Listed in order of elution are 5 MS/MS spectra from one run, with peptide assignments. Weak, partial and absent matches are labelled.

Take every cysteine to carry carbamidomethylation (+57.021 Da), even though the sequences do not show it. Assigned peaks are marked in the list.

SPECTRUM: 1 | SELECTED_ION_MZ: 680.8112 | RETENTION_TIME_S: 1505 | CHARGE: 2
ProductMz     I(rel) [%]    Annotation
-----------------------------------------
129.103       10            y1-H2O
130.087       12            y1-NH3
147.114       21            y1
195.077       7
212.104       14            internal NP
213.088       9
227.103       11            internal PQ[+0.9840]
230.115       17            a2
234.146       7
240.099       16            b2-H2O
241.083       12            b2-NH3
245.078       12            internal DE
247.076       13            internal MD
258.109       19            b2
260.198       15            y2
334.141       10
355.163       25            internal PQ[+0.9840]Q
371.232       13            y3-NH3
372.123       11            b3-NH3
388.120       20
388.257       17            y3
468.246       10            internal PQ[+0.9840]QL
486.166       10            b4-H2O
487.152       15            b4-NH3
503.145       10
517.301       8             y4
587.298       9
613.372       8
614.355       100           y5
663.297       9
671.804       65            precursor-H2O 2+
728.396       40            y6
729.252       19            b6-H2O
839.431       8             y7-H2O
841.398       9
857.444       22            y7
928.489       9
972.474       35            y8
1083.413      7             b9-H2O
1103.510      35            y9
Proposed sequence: QEMDENPQ[+0.9840]QLK - 90%; QEMDENPQQ[+0.9840]LK - 5%
Same sequence; the site is what is uncertain.
Molecular formula: C55H89N15O23S
Order taken from the database: Q1-E2

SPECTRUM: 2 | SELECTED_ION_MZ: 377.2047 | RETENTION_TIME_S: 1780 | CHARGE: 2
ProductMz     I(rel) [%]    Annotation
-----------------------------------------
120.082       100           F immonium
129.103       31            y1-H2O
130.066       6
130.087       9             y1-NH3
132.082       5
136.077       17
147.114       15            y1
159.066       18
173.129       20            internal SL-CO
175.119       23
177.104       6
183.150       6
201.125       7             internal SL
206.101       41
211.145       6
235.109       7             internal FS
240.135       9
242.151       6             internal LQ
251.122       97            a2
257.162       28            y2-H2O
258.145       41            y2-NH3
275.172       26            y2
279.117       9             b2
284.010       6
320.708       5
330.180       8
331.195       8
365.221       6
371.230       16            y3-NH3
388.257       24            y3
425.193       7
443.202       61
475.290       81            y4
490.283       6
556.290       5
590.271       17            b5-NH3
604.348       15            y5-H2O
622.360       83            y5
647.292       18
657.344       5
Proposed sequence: MFSLQK - 99%
Molecular formula: C34H56N8O9S
Order taken from the database: none

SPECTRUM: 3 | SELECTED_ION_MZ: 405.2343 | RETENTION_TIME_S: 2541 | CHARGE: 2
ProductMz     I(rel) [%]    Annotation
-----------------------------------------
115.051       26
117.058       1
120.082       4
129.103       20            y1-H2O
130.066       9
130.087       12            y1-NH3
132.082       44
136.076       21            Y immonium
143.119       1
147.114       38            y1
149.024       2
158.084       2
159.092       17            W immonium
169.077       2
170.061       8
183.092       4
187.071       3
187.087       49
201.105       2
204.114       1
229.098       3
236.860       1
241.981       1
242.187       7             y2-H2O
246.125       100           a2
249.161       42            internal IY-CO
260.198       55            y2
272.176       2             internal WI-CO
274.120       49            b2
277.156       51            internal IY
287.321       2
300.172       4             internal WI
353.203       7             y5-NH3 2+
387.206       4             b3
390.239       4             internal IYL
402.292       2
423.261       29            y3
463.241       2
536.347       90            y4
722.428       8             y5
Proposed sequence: SWIYLK - 65%; SWLYLK - 35%
These differ only by I and L, which have the same mass.

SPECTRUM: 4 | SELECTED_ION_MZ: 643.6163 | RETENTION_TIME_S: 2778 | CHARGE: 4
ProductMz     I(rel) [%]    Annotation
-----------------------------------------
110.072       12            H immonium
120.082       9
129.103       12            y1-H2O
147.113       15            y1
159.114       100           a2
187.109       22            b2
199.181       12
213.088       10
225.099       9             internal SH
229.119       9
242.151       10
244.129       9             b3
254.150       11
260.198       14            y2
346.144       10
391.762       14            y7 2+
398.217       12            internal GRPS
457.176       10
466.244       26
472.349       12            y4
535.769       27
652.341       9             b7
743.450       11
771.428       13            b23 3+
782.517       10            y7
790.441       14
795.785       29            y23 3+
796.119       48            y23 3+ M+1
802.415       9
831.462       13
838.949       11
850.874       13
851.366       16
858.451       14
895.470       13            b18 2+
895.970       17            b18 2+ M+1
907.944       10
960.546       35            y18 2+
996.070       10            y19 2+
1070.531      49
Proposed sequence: SVGLSHAPTLLGRPSSDNPNVLVLK - 90%
Molecular formula: C113H191N33O35
Order taken from the database: S1-V2, L4-H6, P8-N18, P19-V21, L22-V23

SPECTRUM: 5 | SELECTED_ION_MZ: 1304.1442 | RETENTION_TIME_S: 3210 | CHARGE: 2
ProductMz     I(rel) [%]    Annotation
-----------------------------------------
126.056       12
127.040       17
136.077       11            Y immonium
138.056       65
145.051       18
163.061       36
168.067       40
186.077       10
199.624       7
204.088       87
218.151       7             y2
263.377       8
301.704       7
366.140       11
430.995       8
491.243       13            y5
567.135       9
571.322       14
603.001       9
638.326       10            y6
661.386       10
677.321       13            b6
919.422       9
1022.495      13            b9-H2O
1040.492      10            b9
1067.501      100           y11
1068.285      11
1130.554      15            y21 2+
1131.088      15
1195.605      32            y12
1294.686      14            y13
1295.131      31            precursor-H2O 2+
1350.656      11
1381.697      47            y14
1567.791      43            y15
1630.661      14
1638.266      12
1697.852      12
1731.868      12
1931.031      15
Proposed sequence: SPYTLDSLYWSVKPASSSFGSEAK - 90%
Molecular formula: C119H175N27O39
Order taken from the database: S1-Y3, T4-D6, S7-Y9, P14-S18, G20-E22, A23-K24

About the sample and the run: This sample is of Homo sapiens origin. The proteins underwent trypsin digestion. Peptide fragmentation: HCD.